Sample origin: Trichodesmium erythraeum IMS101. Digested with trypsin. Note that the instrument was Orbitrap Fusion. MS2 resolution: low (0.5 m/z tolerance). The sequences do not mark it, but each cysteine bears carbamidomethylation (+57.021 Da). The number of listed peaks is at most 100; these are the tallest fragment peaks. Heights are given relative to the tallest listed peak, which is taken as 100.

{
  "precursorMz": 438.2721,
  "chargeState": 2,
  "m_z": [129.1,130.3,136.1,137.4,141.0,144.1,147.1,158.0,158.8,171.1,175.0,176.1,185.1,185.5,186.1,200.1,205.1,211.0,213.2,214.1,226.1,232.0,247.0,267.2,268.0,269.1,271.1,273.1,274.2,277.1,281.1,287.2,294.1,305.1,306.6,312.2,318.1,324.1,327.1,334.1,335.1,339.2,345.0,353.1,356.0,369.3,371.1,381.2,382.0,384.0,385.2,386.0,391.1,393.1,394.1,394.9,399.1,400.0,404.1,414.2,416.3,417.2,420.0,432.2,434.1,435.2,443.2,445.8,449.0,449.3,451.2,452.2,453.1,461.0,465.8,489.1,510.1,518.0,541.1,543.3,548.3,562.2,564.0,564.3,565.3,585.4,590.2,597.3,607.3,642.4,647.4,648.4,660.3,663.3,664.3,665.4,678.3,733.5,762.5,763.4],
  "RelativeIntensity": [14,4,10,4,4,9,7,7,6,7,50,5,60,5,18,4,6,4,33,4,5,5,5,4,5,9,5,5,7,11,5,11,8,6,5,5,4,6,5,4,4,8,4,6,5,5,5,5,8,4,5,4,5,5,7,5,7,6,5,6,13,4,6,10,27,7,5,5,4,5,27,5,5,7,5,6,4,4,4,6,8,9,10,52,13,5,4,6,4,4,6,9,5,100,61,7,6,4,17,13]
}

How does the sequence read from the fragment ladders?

The precursor sits at m/z 438.2721 with charge 2+, so the neutral mass is 874.530 Da.

y ladder, read from the C-terminal end, beginning with water plus a proton (19.018):
y1 175.0: +156.0 = R
y3 451.2: +276.2 = possibly E + F, or E + M(+15.99), or L/I + Y (order not shown)
y4 564.3: +113.1 = L/I
y5 663.3: +99.0 = V
y6 762.5: +99.2 = V
From the end of the y ladder to the whole peptide (MH+): 113.0 = L/I

In the b series, reading runs from the N-terminus and begins at a proton (1.007):
b2 213.2: +212.2 = possibly D + P, or L/I + V (order not shown)
b3 312.2: +99.0 = V

Sequence with mass gaps: LVVL{276.2}R. Leu and Ile weigh the same, so both are written L.

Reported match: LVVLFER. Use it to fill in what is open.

276.2 Da is FE, whose residues add up to 276.111.
The whole peptide comes to 874.528 Da, against 874.530 measured.

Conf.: almost certain
Ions assigned: y1 175.0 | y3 451.2 | y4 564.3 | y5 663.3 | y6 762.5 | b2 213.2 | b3 312.2 | y2-17 287.2 | y3-17 434.1 | b3-18 294.1 | a2 185.1 | y3-17+i 435.2 | y3+i 452.2 | y4+i 565.3